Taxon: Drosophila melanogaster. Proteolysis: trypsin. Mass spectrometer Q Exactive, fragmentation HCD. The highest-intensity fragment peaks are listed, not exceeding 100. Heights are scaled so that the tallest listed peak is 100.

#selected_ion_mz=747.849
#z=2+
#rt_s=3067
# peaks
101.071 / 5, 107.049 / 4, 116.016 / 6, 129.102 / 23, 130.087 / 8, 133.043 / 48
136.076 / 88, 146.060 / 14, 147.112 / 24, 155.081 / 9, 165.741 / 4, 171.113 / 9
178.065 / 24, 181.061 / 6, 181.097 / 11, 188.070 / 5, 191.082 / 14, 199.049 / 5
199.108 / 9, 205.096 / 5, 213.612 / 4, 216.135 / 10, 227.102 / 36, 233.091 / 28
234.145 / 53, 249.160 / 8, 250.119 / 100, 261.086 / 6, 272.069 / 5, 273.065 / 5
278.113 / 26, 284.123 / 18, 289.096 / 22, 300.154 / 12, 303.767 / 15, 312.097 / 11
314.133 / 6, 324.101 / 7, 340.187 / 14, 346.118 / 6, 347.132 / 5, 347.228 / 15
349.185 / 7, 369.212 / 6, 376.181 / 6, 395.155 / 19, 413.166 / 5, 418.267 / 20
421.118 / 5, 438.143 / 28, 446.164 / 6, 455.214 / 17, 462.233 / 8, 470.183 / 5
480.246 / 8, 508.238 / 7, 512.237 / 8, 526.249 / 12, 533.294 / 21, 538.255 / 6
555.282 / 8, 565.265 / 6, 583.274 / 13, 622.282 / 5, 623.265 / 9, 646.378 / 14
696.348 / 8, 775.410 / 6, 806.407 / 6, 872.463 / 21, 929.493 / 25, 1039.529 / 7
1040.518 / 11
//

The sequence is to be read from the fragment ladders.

The precursor, m/z 747.849 with charge state 2+, has neutral mass 1493.683 Da.

y series, read from the C-terminus, starting from water plus a proton (19.018):
y1 147.112: +128.094 = K
y2 234.145: +87.033 = S
y3 347.228: +113.083 = L/I
y4 418.267: +71.039 = A
y5 533.294: +115.027 = D
y6 646.378: +113.084 = L/I
y7 775.410: +129.032 = E
y8 872.463: +97.053 = P
y9 929.493: +57.030 = G
Remaining mass between the last y ion and MH+: 565.20 = residues left unassigned

b series, N-terminal residue first, counted from a proton (1.007):
b2 278.113: +277.106 = a gap that may be N + Y (this step gives no order)
b3 438.143: +160.030 = C(+57.02)

Given the precursor mass, the b ion at 438.143 and the y ion at 929.493 break bonds that are 128.06 apart: Q

That gives <gap 277.106>C[+57.0215]QGPELDALSK; these steps do not settle the rest. Each L may be isoleucine.

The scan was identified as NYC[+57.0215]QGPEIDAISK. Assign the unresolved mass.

277.106 = NY (calculated 277.106)
The whole peptide comes to 1493.682 Da, against 1493.683 measured.

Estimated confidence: confident, 99%
Matched peaks:
ion	m/z
a2	250.12
imm Y	136.08
y2	234.15
imm C(cam)	133.04
internal PE	227.10
b3	438.14
b2	278.11
y9	929.49
y1	147.11
y1-H2O	129.10
internal C[+57.0215]Q	289.10
y5	533.29
y8	872.46
y4	418.27
internal GPE	284.12
internal PEID	455.21
y3	347.23
y6	646.38
internal PEI	340.19
internal PEIDA	526.25
internal IDA	300.15
y10-NH3	1040.52
y2-H2O	216.14
internal GP	155.08
internal PE-CO	199.11
y1-NH3	130.09
internal YC[+57.0215]	324.10
y10-H2O	1039.53
b2-NH3	261.09
internal C[+57.0215]QG	346.12
y7	775.41
imm Q	101.07
b3-NH3	421.12